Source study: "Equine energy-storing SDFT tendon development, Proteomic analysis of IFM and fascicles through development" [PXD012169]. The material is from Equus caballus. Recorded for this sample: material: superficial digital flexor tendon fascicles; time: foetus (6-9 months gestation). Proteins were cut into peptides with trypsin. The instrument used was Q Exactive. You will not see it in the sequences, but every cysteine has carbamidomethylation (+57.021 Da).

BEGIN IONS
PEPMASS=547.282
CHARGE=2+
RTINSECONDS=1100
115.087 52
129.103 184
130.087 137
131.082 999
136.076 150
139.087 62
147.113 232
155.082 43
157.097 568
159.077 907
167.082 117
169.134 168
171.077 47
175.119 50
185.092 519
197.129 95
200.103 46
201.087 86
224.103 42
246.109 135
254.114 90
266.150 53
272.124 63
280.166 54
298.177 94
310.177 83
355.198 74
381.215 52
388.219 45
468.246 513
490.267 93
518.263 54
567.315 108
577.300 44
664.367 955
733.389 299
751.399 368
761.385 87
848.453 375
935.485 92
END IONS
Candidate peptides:
* SASPSPVTGYK (0.99)
Monoisotopic mass: 1092.5451 Da; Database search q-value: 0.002; Species: Equus caballus; Neutral mass: 1092.549 Da; Specificity: one end was not made by the enzyme; Order not fixed by the main ion series: S1-A2, T8-G9
Annotation: y1 147.113, y2 310.177, y4 468.246, y5 567.315, y6 664.367, y7 751.399, y8 848.453, y9 935.485, b2 159.077, b3 246.109, y1-H2O 129.103, y1-NH3 130.087, y7-H2O 733.389, a2 131.082, internal SP-CO 157.097, internal SP-H2O 167.082, internal PV-CO 169.134, internal SP 185.092, internal PV 197.129, internal SPS-H2O 254.114, internal SPS 272.124, internal PVT-H2O 280.166, internal PVT 298.177, internal PVTG 355.198, internal PSPV 381.215, internal PVTGY 518.263, imm. Y 136.076